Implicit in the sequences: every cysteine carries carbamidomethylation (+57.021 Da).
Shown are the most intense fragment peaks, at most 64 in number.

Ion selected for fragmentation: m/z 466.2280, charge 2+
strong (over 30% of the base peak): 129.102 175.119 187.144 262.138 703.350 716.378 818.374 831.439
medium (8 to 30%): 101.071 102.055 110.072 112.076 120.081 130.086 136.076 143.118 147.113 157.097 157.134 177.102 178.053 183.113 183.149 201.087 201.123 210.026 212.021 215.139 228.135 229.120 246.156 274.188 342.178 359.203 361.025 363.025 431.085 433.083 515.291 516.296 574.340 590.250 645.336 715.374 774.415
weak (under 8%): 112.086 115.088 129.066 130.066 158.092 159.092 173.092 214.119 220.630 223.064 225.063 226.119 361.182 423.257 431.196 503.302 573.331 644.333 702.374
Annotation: 175.119 -> y1 +R | 246.156 -> y2 +A | 361.182 -> y3 +D | 590.250 -> y5 +ND | 703.350 -> y6 +L | 818.374 -> y7 +D | 229.120 -> b2 +ID | 158.092 -> y1-NH3 | 201.123 -> a2 | 112.086 -> imm R-NH3
Call: IDLNDDAR - secure
PTMs: none
Explained intensity: 18%
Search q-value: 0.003
Neutral mass: 930.441 Da
Stretches of unproven order: N4-D5

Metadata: Proteolysis: trypsin. Spectrometer: Orbitrap Fusion. Fragments with a clear isotope pattern were recalculated as singly charged ions.